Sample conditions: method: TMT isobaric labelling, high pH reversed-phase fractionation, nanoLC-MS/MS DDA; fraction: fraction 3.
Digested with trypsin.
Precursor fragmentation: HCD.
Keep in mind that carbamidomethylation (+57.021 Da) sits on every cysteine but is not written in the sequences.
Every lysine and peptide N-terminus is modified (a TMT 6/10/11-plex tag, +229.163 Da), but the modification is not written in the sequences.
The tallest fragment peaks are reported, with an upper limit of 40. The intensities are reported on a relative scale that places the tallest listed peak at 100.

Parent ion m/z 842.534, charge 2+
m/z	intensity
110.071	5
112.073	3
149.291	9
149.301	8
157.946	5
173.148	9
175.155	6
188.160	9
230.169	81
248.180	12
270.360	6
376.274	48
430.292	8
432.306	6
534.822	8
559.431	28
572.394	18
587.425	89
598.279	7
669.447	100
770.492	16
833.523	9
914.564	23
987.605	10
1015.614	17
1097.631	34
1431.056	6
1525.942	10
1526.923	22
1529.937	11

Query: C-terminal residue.
That is lysine (K).

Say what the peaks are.
- y1 +K, 376.274
- y3 +PV, 572.394
- y4 +P, 669.447
- y5 +T, 770.492
- y8 +PTE, 1097.631
- b1 +K, 587.425
- b4 +PTE, 914.564
- b5 +T, 1015.614
- a1, 559.431
- precursor-H2O++, 833.523
- cleaved tag, 230.169

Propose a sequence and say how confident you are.
KPTETPPVK
How sure: secure, 99%